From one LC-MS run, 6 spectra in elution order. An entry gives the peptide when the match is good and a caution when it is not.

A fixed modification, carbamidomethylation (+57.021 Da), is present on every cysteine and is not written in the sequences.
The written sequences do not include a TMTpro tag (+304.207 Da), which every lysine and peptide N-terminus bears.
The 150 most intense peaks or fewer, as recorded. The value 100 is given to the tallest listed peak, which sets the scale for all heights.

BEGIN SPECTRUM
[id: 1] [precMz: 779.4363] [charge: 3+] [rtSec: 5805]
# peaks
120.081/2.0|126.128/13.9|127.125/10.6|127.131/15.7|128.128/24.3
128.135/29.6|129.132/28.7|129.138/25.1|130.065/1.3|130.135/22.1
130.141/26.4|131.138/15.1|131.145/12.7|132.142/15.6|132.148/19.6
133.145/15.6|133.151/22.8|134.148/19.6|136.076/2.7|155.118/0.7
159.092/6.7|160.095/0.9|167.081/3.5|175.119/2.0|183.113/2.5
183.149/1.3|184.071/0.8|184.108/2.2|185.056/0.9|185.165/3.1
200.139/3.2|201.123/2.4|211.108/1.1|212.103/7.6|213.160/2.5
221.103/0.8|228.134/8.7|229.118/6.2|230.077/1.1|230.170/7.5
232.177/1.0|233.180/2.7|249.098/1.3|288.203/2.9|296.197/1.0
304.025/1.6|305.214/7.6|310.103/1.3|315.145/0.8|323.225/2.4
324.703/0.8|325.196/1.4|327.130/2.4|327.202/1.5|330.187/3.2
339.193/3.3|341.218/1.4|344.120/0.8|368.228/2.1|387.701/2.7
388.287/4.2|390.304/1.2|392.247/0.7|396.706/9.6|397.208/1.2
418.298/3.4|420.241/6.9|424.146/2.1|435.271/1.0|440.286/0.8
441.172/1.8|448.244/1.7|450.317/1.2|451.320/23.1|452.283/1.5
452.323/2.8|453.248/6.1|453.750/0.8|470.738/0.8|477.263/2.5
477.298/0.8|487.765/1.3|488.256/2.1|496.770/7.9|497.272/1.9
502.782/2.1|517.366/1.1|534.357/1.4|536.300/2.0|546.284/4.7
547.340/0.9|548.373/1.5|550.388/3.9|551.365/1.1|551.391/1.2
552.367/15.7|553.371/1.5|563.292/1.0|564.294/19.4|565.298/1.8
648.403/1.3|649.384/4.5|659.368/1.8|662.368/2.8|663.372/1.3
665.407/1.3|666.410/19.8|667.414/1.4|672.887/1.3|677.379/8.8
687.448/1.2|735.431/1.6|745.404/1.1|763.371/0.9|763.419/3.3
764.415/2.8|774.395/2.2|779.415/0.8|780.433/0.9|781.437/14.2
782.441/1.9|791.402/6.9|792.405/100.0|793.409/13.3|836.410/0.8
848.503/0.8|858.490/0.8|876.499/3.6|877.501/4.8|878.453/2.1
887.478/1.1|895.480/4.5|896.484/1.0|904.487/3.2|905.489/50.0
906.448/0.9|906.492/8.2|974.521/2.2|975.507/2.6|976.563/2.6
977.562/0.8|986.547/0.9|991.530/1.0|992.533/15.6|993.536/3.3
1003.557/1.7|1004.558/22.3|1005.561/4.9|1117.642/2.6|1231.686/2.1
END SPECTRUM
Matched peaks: 451.32 (y1 +K), 552.37 (y2 +T), 666.41 (y3 +N), 781.44 (y4 +N(+0.98)), 895.48 (y5 +N), 448.24 (y5(2+)), 992.53 (y6 +P), 496.77 (y6(2+)), 420.24 (b1 +D), 477.26 (b2 +G), 564.29 (b3 +S), 677.38 (b4 +I), 792.41 (b5 +D), 905.49 (b6 +L), 1004.56 (b7 +V), 1117.64 (b8 +I), 1231.69 (b9 +N), 534.36 (y2-18), 648.40 (y3-18), 649.38 (y3-17), 324.70 (y3-18(2+)), 325.20 (y3-17(2+)), 878.45 (y5-17), 974.52 (y6-18), 975.51 (y6-17), 487.77 (y6-18(2+)), 488.26 (y6-17(2+)), 546.28 (b3-18), 659.37 (b4-18), 774.40 (b5-18), 887.48 (b6-18), 986.55 (b7-18), 392.25 (a1), 536.30 (a3), 764.42 (a5), 976.56 (a7), 183.11 (internal SI-18), 184.11 (internal PN-28), 185.17 (internal LV-28), 200.14 (internal IN-28), 201.12 (internal SI), 212.10 (internal PN), 213.16 (internal LV), 228.13 (internal IN), 229.12 (internal ID), 230.08 (internal NN(+0.98)), 327.13 (internal PNN(+0.98)), 327.20 (internal VIN), 341.22 (internal INL), 344.12 (internal NN(+0.98)N), 440.29 (internal LVIN), 441.17 (internal PNN(+0.98)N), 305.21 (whole tag), 126.13 (reporter ion), 127.13 (reporter ion), 127.13 (reporter ion), 128.13 (reporter ion), 128.14 (reporter ion), 129.13 (reporter ion), 129.14 (reporter ion), 130.14 (reporter ion), 130.14 (reporter ion), 131.14 (reporter ion), 131.15 (reporter ion), 132.14 (reporter ion), 132.15 (reporter ion), 133.15 (reporter ion), 133.15 (reporter ion), 134.15 (reporter ion), 452.32 (y1 M+1), 497.27 (y6(2+) M+1), 553.37 (y2 M+1), 565.30 (b3 M+1), 667.41 (y3 M+1), 782.44 (y4 M+1), 793.41 (b5 M+1), 896.48 (y5 M+1), 906.49 (b6 M+1), 977.56 (a7 M+1), 993.54 (y6 M+1), 1005.56 (b7 M+1)
Leading candidate: DGSIDLVINLPNN(+0.98)NTK
Probability correct: 0.95
Modified residues: deamidation on N13 | Mass error: -0.4 ppm | Cleavages seen: 15 of 15 | Observed mass: 2335.287 Da | Residues the ladder does not order: none

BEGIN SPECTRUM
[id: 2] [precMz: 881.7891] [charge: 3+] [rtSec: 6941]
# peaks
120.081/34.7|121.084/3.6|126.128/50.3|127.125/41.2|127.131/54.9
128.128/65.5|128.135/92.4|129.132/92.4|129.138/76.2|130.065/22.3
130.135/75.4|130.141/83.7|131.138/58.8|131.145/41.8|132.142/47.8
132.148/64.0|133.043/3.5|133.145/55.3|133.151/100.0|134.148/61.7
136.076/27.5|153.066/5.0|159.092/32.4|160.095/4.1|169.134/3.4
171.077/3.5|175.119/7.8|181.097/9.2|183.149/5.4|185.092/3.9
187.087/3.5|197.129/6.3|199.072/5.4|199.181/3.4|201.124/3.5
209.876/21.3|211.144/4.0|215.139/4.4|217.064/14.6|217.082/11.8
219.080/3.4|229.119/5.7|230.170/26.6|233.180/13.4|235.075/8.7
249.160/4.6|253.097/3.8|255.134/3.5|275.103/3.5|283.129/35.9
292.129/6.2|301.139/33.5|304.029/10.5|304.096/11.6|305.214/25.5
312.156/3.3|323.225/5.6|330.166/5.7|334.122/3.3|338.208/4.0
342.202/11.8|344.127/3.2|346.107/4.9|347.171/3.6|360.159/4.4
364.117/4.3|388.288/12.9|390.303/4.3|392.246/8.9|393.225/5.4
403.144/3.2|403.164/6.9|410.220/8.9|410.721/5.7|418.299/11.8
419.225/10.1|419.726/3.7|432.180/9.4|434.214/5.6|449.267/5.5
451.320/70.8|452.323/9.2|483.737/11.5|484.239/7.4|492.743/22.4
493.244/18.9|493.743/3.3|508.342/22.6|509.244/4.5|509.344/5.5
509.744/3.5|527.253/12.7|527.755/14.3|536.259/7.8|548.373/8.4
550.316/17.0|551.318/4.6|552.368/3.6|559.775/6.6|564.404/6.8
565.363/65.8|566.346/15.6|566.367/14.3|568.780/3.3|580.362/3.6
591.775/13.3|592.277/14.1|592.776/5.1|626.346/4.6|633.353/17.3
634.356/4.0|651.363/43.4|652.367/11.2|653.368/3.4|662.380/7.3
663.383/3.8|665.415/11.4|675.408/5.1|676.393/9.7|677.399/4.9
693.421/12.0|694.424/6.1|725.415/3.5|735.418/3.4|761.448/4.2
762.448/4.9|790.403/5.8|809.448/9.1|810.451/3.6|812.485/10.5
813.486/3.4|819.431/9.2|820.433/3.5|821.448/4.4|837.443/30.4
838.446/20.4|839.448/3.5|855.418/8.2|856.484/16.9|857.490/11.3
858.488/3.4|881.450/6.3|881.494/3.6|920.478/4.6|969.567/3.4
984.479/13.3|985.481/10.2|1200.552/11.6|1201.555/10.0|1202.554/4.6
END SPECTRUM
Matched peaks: 451.32 (y1 +K), 508.34 (y2 +G), 565.36 (y3 +G), 693.42 (y4 +Q), 856.48 (y5 +Y), 969.57 (y6 +I), 392.25 (b1 +S), 449.27 (b2 +G), 550.32 (b3 +T), 651.36 (b4 +T), 837.44 (b5 +W), 984.48 (b6 +M(+15.99)), 1200.55 (b8 +SE), 675.41 (y4-18), 676.39 (y4-17), 633.35 (b4-18), 819.43 (b5-18), 920.48 (b6-64), 809.45 (a5), 312.16 (internal SEI-18), 330.17 (internal SEI), 342.20 (internal ILD), 346.11 (internal M(+15.99)SE-18), 360.16 (internal LDM), 364.12 (internal M(+15.99)SE), 136.08 (immonium Y), 159.09 (immonium W), 305.21 (whole tag), 126.13 (reporter ion), 127.13 (reporter ion), 127.13 (reporter ion), 128.13 (reporter ion), 128.14 (reporter ion), 129.13 (reporter ion), 129.14 (reporter ion), 130.14 (reporter ion), 130.14 (reporter ion), 131.14 (reporter ion), 131.15 (reporter ion), 132.14 (reporter ion), 132.15 (reporter ion), 133.15 (reporter ion), 133.15 (reporter ion), 134.15 (reporter ion), 160.10 (immonium W M+1), 452.32 (y1 M+1), 509.34 (y2 M+1), 551.32 (b3 M+1), 566.37 (y3 M+1), 634.36 (b4-18 M+1), 652.37 (b4 M+1), 653.37 (b4 M+2), 677.40 (y4-17 M+1), 694.42 (y4 M+1), 810.45 (a5 M+1), 820.43 (b5-18 M+1), 838.45 (b5 M+1), 839.45 (b5 M+2), 857.49 (y5 M+1), 858.49 (y5 M+2), 985.48 (b6 M+1), 1201.56 (b8 M+1), 1202.55 (b8 M+2)
Leading candidate: SGTTWM(+15.99)SEILDMIYQGGK picked at isotope +2
Probability correct: 0.99
Modified residues: oxidation on M6 | Cleavages seen: 13 of 17 | Observed mass: 2642.345 Da (M+2 peak) | Residues the ladder does not order: S7-E8, I9-M12

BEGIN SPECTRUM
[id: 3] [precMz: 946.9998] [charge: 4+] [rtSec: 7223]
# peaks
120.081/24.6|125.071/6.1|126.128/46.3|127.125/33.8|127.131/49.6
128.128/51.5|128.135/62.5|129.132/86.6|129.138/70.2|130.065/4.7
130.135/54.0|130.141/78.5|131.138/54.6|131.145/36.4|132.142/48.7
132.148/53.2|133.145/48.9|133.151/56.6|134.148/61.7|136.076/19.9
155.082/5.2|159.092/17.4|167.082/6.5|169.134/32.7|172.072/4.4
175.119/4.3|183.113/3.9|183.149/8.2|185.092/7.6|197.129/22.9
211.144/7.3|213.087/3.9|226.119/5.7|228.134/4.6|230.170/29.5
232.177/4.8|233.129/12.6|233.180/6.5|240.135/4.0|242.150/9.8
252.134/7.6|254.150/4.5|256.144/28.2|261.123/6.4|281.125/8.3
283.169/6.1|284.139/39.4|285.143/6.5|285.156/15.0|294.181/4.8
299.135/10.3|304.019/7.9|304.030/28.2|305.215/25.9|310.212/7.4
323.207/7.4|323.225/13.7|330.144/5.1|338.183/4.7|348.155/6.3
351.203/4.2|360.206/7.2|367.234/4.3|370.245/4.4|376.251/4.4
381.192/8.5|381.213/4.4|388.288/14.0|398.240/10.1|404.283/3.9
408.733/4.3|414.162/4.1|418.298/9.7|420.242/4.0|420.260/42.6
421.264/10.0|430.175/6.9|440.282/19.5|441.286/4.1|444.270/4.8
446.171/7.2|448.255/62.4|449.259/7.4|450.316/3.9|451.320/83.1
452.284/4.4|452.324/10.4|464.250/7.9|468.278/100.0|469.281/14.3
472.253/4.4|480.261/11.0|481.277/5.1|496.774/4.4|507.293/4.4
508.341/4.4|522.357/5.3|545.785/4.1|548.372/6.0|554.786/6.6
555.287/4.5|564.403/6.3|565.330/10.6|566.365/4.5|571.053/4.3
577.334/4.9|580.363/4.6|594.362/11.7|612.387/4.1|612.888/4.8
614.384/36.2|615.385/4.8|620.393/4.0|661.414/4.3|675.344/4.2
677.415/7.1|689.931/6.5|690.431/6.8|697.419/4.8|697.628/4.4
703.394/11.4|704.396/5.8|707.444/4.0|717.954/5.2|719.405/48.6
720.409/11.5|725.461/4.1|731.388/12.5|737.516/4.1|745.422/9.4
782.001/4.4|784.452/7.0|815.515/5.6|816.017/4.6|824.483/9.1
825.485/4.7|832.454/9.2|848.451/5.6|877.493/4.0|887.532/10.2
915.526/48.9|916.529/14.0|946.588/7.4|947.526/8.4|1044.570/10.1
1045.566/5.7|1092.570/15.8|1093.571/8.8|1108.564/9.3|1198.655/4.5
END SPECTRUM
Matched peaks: 451.32 (y1 +K), 614.38 (y2 +Y), 745.42 (y3 +M), 832.45 (y4 +S), 1092.57 (y6 +PY), 468.28 (b1 +Y), 565.33 (b2 +P), 719.41 (b4 +PG), 915.53 (b6 +PV), 1198.66 (b8 +PW), 440.28 (a1), 887.53 (a6), 252.13 (internal PPG), 254.15 (internal GPV), 281.13 (internal PSN-18), 285.16 (internal LGN), 294.18 (internal PVP), 299.14 (internal PSN), 310.21 (internal PVL), 330.14 (internal PYS-18), 348.16 (internal PYS), 351.20 (internal PGPV), 367.23 (internal PVLG), 381.19 (internal PWP), 398.24 (internal LGNL), 414.16 (internal DPSN), 446.17 (internal PSNM(+15.99)), 448.26 (internal PPGPV), 480.26 (internal PVPW), 481.28 (internal PVLGN), 594.36 (internal PVLGNL), 136.08 (immonium Y), 159.09 (immonium W), 305.22 (whole tag), 126.13 (reporter ion), 127.13 (reporter ion), 127.13 (reporter ion), 128.13 (reporter ion), 128.14 (reporter ion), 129.13 (reporter ion), 129.14 (reporter ion), 130.14 (reporter ion), 130.14 (reporter ion), 131.14 (reporter ion), 131.15 (reporter ion), 132.14 (reporter ion), 132.15 (reporter ion), 133.15 (reporter ion), 133.15 (reporter ion), 134.15 (reporter ion), 441.29 (a1 M+1), 449.26 (internal PPGPV M+1), 452.32 (y1 M+1), 469.28 (b1 M+1), 615.39 (y2 M+1), 720.41 (b4 M+1), 916.53 (b6 M+1), 1093.57 (y6 M+1)
Leading candidate: YPPGPVPWPVLGNLLQVDPSNM(+15.99)PYSMYK picked at isotope +1
Probability correct: 0.70
Could also be: YPPGPVPWPVLGNLLQVDPSNMPYSM(+15.99)YK picked at isotope +1 (prob. 0.15)
The fragments leave the site open.
Observed mass: 3783.970 Da (M+1 peak)

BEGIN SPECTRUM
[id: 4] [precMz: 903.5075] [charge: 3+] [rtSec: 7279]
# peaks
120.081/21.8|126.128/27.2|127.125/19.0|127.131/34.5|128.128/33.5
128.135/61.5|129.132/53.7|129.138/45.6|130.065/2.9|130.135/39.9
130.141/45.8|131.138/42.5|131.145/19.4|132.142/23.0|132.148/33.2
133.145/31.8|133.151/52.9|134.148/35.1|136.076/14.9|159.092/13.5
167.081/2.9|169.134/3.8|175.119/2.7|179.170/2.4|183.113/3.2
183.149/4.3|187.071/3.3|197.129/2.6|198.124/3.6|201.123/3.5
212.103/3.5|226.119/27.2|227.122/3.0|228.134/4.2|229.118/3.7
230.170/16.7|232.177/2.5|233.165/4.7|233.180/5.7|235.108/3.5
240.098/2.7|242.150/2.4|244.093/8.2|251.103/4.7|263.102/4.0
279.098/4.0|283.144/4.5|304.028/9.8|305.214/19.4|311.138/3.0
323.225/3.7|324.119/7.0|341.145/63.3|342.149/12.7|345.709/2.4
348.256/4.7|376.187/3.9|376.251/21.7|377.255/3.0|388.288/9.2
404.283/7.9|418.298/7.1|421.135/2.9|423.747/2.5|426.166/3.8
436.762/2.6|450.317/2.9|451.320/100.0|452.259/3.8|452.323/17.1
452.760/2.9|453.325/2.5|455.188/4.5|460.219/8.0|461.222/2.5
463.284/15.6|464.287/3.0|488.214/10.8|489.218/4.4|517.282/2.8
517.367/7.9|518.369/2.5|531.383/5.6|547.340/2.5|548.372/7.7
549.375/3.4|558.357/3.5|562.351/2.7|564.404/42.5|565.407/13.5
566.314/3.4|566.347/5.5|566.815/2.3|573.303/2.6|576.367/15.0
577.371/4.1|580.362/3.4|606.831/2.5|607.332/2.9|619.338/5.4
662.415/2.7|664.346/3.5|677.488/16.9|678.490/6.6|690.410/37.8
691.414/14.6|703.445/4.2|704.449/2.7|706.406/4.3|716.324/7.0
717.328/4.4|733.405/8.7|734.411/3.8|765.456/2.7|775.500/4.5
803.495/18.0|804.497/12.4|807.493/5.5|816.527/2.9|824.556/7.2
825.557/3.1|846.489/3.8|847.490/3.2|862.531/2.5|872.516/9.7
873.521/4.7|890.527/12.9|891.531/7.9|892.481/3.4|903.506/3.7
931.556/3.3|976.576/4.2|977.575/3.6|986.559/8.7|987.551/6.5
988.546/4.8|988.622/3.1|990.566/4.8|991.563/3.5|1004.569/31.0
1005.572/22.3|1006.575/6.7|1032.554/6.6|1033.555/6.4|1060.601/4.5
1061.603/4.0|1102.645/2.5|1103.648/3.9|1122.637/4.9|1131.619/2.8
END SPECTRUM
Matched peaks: 451.32 (y1 +K), 564.40 (y2 +I), 677.49 (y3 +L), 824.56 (y4 +F), 1102.65 (y6 +DY), 376.25 (b1 +A), 463.28 (b2 +S), 576.37 (b3 +L), 690.41 (b4 +N), 803.50 (b5 +L), 890.53 (b6 +S), 1004.57 (b7 +N), 558.36 (b3-18), 872.52 (b6-18), 986.56 (b7-18), 348.26 (a1), 548.37 (a3), 662.42 (a4), 775.50 (a5), 862.53 (a6), 976.58 (a7), 183.11 (internal SL-18), 198.12 (internal PQ-28), 201.12 (internal SL), 212.10 (internal NP), 226.12 (internal PQ), 228.13 (internal LN), 229.12 (internal ID), 235.11 (internal DF-28), 244.09 (internal QD), 251.10 (internal DY-28), 263.10 (internal DF), 279.10 (internal DY), 283.14 (internal YF-28), 311.14 (internal YF), 341.15 (internal PQD), 376.19 (internal DFI), 426.17 (internal DYF), 455.19 (internal NPQD), 488.21 (internal PQDF), 716.32 (internal PQDFID), 120.08 (immonium F), 136.08 (immonium Y), 305.21 (whole tag), 126.13 (reporter ion), 127.13 (reporter ion), 127.13 (reporter ion), 128.13 (reporter ion), 128.14 (reporter ion), 129.13 (reporter ion), 129.14 (reporter ion), 130.14 (reporter ion), 130.14 (reporter ion), 131.14 (reporter ion), 131.15 (reporter ion), 132.14 (reporter ion), 132.15 (reporter ion), 133.15 (reporter ion), 133.15 (reporter ion), 134.15 (reporter ion), 227.12 (internal PQ M+1), 342.15 (internal PQD M+1), 377.26 (b1 M+1), 452.32 (y1 M+1), 453.33 (y1 M+2), 464.29 (b2 M+1), 489.22 (internal PQDF M+1), 549.38 (a3 M+1), 565.41 (y2 M+1), 577.37 (b3 M+1), 678.49 (y3 M+1), 691.41 (b4 M+1), 717.33 (internal PQDFID M+1), 804.50 (b5 M+1), 825.56 (y4 M+1), 873.52 (b6-18 M+1), 891.53 (b6 M+1), 977.58 (a7 M+1), 1005.57 (b7 M+1), 1006.58 (b7 M+2), 1103.65 (y6 M+1)
Leading candidate: ASLNLSNPQDFIDYFLIK picked at isotope +2
Probability correct: 0.99
Modified residues: only the fixed ones | Cleavages seen: 12 of 17 | Observed mass: 2707.501 Da (M+2 peak) | Residues the ladder does not order: P8-I12, D13-Y14

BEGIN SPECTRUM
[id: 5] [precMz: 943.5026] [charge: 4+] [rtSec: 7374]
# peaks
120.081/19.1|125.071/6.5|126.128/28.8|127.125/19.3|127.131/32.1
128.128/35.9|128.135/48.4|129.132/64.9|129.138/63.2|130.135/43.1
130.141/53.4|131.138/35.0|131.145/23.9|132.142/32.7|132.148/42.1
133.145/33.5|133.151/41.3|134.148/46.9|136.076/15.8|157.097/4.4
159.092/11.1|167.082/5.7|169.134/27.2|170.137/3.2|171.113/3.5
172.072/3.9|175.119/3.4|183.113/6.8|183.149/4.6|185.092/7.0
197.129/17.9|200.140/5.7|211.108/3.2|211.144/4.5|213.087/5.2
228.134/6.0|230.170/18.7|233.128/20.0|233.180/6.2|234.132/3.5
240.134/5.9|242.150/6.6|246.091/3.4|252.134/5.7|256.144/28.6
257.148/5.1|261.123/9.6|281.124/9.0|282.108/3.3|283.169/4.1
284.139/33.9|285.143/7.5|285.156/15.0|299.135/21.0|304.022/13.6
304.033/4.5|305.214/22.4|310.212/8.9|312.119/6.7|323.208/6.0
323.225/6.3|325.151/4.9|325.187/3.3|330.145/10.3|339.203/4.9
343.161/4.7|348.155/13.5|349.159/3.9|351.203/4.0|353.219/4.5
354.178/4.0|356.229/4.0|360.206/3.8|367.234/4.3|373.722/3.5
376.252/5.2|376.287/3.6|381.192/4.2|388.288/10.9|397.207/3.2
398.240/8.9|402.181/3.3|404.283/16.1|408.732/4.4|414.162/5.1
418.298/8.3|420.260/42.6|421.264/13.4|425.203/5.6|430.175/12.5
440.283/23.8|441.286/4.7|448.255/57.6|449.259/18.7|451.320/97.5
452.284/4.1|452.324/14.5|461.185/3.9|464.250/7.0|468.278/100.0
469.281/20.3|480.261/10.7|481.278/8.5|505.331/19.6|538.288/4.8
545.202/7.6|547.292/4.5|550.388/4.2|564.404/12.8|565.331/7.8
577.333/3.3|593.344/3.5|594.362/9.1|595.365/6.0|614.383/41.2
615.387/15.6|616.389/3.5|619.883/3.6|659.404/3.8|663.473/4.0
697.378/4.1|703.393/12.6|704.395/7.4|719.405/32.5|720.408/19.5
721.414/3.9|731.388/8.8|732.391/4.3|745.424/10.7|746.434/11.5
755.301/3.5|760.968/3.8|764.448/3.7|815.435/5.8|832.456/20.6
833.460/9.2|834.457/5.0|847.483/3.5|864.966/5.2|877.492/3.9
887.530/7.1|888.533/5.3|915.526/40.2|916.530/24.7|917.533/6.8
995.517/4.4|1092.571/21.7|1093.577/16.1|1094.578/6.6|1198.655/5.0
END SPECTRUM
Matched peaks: 451.32 (y1 +K), 614.38 (y2 +Y), 745.42 (y3 +M), 832.46 (y4 +S), 995.52 (y5 +Y), 1092.57 (y6 +P), 468.28 (b1 +Y), 565.33 (b2 +P), 719.41 (b4 +PG), 915.53 (b6 +PV), 1198.66 (b8 +PW), 815.44 (y4-17), 440.28 (a1), 887.53 (a6), 252.13 (internal PPG), 281.12 (internal PSN-18), 285.16 (internal LGN), 299.14 (internal PSN), 310.21 (internal PVL), 330.15 (internal PYS-18), 343.16 (internal QVD), 348.16 (internal PYS), 351.20 (internal PGPV), 367.23 (internal PVLG), 381.19 (internal PWP), 398.24 (internal LGNL), 414.16 (internal DPSN), 430.18 (internal PSNM), 448.26 (internal PPGPV), 480.26 (internal PVPW), 481.28 (internal PVLGN), 545.20 (internal YSMY), 593.34 (internal PWPVL), 594.36 (internal PVLGNL), 136.08 (immonium Y), 159.09 (immonium W), 305.21 (whole tag), 126.13 (reporter ion), 127.13 (reporter ion), 127.13 (reporter ion), 128.13 (reporter ion), 128.14 (reporter ion), 129.13 (reporter ion), 129.14 (reporter ion), 130.14 (reporter ion), 130.14 (reporter ion), 131.14 (reporter ion), 131.15 (reporter ion), 132.14 (reporter ion), 132.15 (reporter ion), 133.15 (reporter ion), 133.15 (reporter ion), 134.15 (reporter ion), 349.16 (internal PYS M+1), 441.29 (a1 M+1), 449.26 (internal PPGPV M+1), 452.32 (y1 M+1), 469.28 (b1 M+1), 595.37 (internal PVLGNL M+1), 615.39 (y2 M+1), 616.39 (y2 M+2), 720.41 (b4 M+1), 721.41 (b4 M+2), 746.43 (y3 M+1), 833.46 (y4 M+1), 834.46 (y4 M+2), 888.53 (a6 M+1), 916.53 (b6 M+1), 917.53 (b6 M+2), 1093.58 (y6 M+1), 1094.58 (y6 M+2)
Leading candidate: YPPGPVPWPVLGNLLQVDPSNMPYSMYK picked at isotope +3
Probability correct: 0.75
Could also be: YPPGPVPWPVLGN(+0.98)LLQVDPSNMPYSMYK picked at isotope +2 (prob. 0.05); YPPGPVPWPVLGNLLQVDPSN(+0.98)MPYSMYK picked at isotope +2 (prob. 0.05)
The extra dalton could be deamidation or an isotope peak.
Observed mass: 3769.981 Da (M+3 peak)

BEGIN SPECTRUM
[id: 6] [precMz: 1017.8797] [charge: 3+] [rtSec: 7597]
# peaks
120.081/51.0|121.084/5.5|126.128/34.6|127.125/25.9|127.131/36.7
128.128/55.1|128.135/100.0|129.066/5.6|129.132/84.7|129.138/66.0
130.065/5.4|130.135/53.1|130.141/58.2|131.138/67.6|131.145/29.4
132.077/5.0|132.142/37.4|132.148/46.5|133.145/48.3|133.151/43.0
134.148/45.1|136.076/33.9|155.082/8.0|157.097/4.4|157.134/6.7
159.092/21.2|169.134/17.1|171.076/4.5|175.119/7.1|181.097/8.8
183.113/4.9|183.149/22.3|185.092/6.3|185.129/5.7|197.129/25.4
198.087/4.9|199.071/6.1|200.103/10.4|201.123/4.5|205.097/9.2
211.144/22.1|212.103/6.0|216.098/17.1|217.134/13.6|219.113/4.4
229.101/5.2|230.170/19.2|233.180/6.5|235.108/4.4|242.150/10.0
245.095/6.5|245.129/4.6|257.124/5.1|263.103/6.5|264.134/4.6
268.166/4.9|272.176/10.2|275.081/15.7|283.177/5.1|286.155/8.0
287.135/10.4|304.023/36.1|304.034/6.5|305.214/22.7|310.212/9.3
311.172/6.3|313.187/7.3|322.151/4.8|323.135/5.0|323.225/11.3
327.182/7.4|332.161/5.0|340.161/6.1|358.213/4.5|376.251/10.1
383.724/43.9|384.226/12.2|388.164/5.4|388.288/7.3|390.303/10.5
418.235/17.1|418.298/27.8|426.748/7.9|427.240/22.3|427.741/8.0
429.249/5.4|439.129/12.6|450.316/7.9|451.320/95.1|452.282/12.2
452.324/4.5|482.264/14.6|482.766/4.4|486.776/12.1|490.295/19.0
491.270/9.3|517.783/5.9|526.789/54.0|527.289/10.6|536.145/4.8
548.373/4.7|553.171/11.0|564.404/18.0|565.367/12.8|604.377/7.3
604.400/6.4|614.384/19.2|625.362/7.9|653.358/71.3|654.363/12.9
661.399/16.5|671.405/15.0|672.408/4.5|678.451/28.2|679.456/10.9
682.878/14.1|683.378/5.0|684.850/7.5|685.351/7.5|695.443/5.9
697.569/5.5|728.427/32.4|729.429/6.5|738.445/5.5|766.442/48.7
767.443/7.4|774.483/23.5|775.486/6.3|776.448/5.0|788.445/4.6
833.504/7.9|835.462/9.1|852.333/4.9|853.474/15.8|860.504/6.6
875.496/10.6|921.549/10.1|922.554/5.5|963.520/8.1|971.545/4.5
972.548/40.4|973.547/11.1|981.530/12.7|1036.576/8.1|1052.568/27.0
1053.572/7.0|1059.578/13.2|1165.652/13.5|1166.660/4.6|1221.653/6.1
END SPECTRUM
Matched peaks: 451.32 (y1 +K), 564.40 (y2 +I), 695.44 (y3 +M), 418.30 (b1 +I), 604.38 (b2 +W), 661.40 (b3 +G), 774.48 (b4 +L), 921.55 (b5 +F), 1036.58 (b6 +D), 1221.65 (b8 +GQ), 390.30 (a1), 358.21 (internal PLF), 429.25 (internal PLFA), 120.08 (immonium F), 159.09 (immonium W), 305.21 (whole tag), 126.13 (reporter ion), 127.13 (reporter ion), 127.13 (reporter ion), 128.13 (reporter ion), 128.14 (reporter ion), 129.13 (reporter ion), 129.14 (reporter ion), 130.14 (reporter ion), 130.14 (reporter ion), 131.14 (reporter ion), 131.15 (reporter ion), 132.14 (reporter ion), 132.15 (reporter ion), 133.15 (reporter ion), 133.15 (reporter ion), 134.15 (reporter ion), 121.08 (immonium F M+1), 452.32 (y1 M+1), 775.49 (b4 M+1), 922.55 (b5 M+1)
Leading candidate: IWGLFDGQM(+15.99)PLFAITDTEMIK picked at isotope +1
Probability correct: 0.98
Modified residues: oxidation on M9 | Cleavages seen: 10 of 20 | Observed mass: 3050.617 Da (M+1 peak) | Residues the ladder does not order: G7-Q8, M9-E18

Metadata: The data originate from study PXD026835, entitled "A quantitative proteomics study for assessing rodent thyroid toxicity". Species: Rattus norvegicus. Conditions of this sample: strain: Wistar (RjHan:WI), male; material: liver; fraction: 1. Protease: trypsin. MS2 spectra: HCD, acquired on Q Exactive HF.